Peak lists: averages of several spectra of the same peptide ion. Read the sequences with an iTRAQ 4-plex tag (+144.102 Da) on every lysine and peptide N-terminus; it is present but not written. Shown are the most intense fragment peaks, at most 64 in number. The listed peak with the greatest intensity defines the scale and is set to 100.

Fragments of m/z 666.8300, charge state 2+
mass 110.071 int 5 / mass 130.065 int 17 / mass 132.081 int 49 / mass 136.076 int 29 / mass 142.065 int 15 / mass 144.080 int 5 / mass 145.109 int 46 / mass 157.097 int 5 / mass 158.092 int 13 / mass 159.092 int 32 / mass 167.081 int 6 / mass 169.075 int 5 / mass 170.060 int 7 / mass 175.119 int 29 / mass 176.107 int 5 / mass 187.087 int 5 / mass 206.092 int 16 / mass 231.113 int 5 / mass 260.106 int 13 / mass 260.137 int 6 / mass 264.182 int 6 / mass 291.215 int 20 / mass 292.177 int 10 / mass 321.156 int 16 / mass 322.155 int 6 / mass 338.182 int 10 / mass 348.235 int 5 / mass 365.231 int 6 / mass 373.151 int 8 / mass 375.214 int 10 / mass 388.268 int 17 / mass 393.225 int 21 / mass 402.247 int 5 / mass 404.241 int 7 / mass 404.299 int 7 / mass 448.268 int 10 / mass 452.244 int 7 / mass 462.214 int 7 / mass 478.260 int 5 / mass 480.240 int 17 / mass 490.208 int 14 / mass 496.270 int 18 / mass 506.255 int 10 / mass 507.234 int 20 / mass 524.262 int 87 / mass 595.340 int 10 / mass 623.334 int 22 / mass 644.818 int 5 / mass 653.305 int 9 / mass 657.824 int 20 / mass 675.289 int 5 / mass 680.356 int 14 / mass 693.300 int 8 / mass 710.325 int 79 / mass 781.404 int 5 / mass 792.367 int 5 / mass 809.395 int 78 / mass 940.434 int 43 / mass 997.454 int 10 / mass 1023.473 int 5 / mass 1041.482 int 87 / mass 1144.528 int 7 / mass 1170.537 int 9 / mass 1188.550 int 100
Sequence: FTMVGEWYR
Reliability: very strong
PTMs: only the fixed ones
Calculated monoisotopic mass: 1331.6454 Da
Matched intensity: 65%
Order taken from the database: none
Assigned peaks: Y immonium at 136.076 | intact tag at 145.109 | internal VG at 157.097 | y1-NH3 at 158.092 | W immonium at 159.092 | y1 at 175.119 | internal MV at 231.113 | a1 at 264.182 | b1 at 292.177 | y2-NH3 at 321.156 | y2-NH3 isotope at 322.155 | y2 at 338.182 | a2 at 365.231 | internal GEW at 373.151 | b2-H2O at 375.214 | b2 at 393.225 | a3 at 496.270 | b3-H2O at 506.255 | y3-NH3 at 507.234 | b3 at 524.262 | a4 at 595.340 | b4 at 623.334 | y4 at 653.305 | precursor-H2O^2+ at 657.824 | b5 at 680.356 | y5-NH3 at 693.300 | y5 at 710.325 | a6 at 781.404 | y6-NH3 at 792.367 | b6 at 809.395 | y7 at 940.434 | y8-H2O at 1023.473 | y8 at 1041.482

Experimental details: In terms of species, the sample is from Plasmodium falciparum. MS2 fragmentation method: HCD.